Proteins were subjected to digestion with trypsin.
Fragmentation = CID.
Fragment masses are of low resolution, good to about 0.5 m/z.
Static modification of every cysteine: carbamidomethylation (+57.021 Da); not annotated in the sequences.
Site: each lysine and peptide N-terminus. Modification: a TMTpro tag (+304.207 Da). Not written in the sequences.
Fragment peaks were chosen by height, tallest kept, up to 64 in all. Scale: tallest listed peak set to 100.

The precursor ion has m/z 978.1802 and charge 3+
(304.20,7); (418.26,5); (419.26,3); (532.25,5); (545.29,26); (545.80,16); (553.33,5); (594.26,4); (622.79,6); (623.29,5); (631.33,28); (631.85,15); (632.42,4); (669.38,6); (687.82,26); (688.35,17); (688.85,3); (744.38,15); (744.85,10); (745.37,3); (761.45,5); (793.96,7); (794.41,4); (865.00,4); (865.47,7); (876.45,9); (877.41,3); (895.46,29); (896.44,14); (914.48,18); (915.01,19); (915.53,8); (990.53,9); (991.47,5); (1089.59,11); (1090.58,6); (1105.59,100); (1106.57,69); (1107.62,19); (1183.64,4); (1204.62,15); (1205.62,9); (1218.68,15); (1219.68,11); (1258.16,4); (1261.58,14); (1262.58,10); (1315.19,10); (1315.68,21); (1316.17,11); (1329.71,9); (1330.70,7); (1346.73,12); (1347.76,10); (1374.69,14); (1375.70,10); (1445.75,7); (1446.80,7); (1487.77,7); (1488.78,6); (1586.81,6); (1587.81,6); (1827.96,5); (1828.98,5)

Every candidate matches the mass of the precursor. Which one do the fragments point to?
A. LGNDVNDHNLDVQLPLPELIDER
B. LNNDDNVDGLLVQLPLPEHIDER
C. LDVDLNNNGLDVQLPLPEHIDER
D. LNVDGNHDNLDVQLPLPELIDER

Selected: B, LNNDDNVDGLLVQLPLPEHIDER. Match counts for b and y ions: 6 for A, 24 for B, 18 for C and 7 for D.

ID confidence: 99%
Fragment annotation: 304.20: y2; 669.38: y5; 895.46: y7; 1105.59: y9; 553.33: y9²⁺; 1218.68: y10; 1346.73: y11; 1445.75: y12; 865.47: y15²⁺; 418.26: b1; 761.45: b4; 876.45: b5; 990.53: b6; 1089.59: b7; 545.29: b7²⁺; 1204.62: b8; 1261.58: b9; 631.33: b9²⁺; 1374.69: b10; 1487.77: b11; 744.85: b11²⁺; 1586.81: b12; 793.96: b12²⁺; 1827.96: b14; 914.48: b14²⁺; 1315.68: b21²⁺; 1329.71: y11-NH3; 896.44: y7 13C; 1090.58: b7 13C; 1106.57: y9 13C; 1205.62: b8 13C; 1219.68: y10 13C; 1262.58: b9 13C; 1330.70: y11-NH3 13C; 1347.76: y11 13C; 1375.70: b10 13C; 1446.80: y12 13C; 1488.78: b11 13C; 1587.81: b12 13C; 1828.98: b14 13C